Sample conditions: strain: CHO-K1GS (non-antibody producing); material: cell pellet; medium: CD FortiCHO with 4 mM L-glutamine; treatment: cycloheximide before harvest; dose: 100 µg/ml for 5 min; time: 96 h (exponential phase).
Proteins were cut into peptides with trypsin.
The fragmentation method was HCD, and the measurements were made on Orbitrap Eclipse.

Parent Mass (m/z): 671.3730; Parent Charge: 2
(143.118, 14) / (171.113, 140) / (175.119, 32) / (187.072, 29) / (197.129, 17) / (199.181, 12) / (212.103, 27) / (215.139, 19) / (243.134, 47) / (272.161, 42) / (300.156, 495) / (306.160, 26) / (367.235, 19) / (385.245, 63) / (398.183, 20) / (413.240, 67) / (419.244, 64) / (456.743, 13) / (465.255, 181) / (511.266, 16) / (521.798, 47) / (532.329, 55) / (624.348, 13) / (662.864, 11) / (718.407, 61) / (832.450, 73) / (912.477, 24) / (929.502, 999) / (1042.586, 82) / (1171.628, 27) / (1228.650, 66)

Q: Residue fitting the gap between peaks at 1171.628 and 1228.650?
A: The peaks are 57.022 apart, matching glycine (G) with residue mass 57.021.

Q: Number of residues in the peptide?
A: Length: 11 residues.

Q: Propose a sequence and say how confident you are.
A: LGELPNWILMR 99%

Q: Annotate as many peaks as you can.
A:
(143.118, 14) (a2) / (171.113, 140) (b2) / (175.119, 32) (y1) / (187.072, 29) (int(GE)) / (197.129, 17) (none) / (199.181, 12) (none) / (212.103, 27) (int(PN)) / (215.139, 19) (int(EL-CO)) / (243.134, 47) (int(EL)) / (272.161, 42) (a3) / (300.156, 495) (b3) / (306.160, 26) (y2) / (367.235, 19) (none) / (385.245, 63) (a4) / (398.183, 20) (int(PNW)) / (413.240, 67) (b4) / (419.244, 64) (y3) / (456.743, 13) (y7-NH3 2+) / (465.255, 181) (y7 2+) / (511.266, 16) (int(LPNW)) / (521.798, 47) (y8 2+) / (532.329, 55) (y4) / (624.348, 13) (int(PNWIL)) / (662.864, 11) (parent-NH3 2+) / (718.407, 61) (y5) / (832.450, 73) (y6) / (912.477, 24) (y7-NH3) / (929.502, 999) (y7) / (1042.586, 82) (y8) / (1171.628, 27) (y9) / (1228.650, 66) (y10)

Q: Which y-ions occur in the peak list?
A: y1, y2, y3, y4, y5, y6, y7, y8, y9 and y10.

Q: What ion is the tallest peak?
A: Peak at m/z 929.502, assigned y7: the last 7 residues (PNWILMR), charge 1+.

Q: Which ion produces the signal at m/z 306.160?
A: m/z 306.160, ion y2, the last 2 residues (MR), charge 1+.